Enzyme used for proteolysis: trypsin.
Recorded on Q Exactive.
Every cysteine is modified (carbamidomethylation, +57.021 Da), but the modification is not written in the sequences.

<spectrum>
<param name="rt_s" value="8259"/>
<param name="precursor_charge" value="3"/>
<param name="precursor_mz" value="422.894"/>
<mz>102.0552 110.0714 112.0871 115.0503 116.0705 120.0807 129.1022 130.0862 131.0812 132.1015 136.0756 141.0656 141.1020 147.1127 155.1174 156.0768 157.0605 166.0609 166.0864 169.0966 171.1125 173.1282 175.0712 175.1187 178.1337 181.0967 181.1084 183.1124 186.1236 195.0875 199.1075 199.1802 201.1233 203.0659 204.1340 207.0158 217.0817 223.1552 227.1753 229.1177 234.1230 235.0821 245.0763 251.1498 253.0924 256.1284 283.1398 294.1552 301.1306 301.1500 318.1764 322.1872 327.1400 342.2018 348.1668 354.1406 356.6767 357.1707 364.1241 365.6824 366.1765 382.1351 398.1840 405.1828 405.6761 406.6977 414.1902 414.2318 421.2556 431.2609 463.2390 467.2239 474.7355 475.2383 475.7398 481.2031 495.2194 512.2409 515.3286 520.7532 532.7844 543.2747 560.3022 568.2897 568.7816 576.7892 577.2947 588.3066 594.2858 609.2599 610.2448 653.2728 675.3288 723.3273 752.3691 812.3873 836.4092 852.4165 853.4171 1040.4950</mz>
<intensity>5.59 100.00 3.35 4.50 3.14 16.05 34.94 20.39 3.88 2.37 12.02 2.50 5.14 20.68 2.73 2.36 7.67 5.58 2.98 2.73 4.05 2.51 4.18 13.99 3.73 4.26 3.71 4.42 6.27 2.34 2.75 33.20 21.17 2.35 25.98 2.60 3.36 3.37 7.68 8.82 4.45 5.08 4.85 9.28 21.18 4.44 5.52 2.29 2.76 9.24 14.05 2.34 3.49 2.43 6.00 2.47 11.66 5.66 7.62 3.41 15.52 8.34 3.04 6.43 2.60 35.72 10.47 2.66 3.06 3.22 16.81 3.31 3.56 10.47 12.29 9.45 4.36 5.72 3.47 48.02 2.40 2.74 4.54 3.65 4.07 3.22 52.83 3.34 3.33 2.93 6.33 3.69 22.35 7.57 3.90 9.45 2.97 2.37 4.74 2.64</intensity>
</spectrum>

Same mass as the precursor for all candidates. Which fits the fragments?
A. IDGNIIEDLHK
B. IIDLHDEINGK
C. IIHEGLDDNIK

B, IIDLHDEINGK. b and y ions matched: 3 for A, 15 for B and 5 for C.

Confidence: high
Explained peaks:
110.0714 immonium H
577.2947 y10++
520.7532 y9++
406.6977 y7++
129.1022 y1-H2O
199.1802 a2
204.1340 y2
675.3288 y6
253.0924 int. HD
201.1233 int. ID-CO
147.1127 y1
130.0862 y1-NH3
463.2390 y8++
366.1765 int. DLH
318.1764 y3
481.2031 int. DLHD
812.3873 y7
251.1498 int. LH
301.1500 y3-NH3
229.1177 int. ID
382.1351 int. HDE
227.1753 b2
364.1241 int. HDE-H2O
186.1236 y2-H2O
512.2409 y9-NH3++
102.0552 immonium E
245.0763 int. DE
560.3022 y5
495.2194 int. LHDE
568.7816 y10-NH3++
568.2897 y10-H2O++
223.1552 int. LH-CO
217.0817 int. DE-CO
431.2609 y4
398.1840 y7-NH3++
836.4092 b7
543.2747 y5-NH3
414.2318 y4-NH3
1040.4950 y9
342.2018 b3